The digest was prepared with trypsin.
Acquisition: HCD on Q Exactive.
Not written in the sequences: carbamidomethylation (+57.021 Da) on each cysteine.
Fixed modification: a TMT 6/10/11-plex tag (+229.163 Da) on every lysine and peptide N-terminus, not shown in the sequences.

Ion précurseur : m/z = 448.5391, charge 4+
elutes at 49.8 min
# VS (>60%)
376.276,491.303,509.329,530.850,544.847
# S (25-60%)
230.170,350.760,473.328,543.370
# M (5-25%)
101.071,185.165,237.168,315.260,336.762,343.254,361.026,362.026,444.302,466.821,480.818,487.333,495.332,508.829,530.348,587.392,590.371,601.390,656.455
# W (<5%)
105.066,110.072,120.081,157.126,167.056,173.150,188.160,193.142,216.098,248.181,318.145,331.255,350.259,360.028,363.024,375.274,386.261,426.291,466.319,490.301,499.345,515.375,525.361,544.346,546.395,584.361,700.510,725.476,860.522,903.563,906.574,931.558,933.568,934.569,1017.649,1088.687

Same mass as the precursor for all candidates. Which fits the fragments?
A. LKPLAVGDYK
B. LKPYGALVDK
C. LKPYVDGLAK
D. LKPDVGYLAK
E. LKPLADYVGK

Option B. For the b and y ions, the match counts are 4 for A, 12 for B, 6 for C, 4 for D and 4 for E.

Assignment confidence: 0.99
Labelled peaks: b5++ 509.329, b6++ 544.847, y1 376.276, y2 491.303, tag ion 230.170, b2++ 350.760, b4++ 480.818, y3 590.371, b1 343.254, b7++ 601.390, a1 315.260, int(PYG) 318.145, b2 700.510, b6 1088.687, b5 1017.649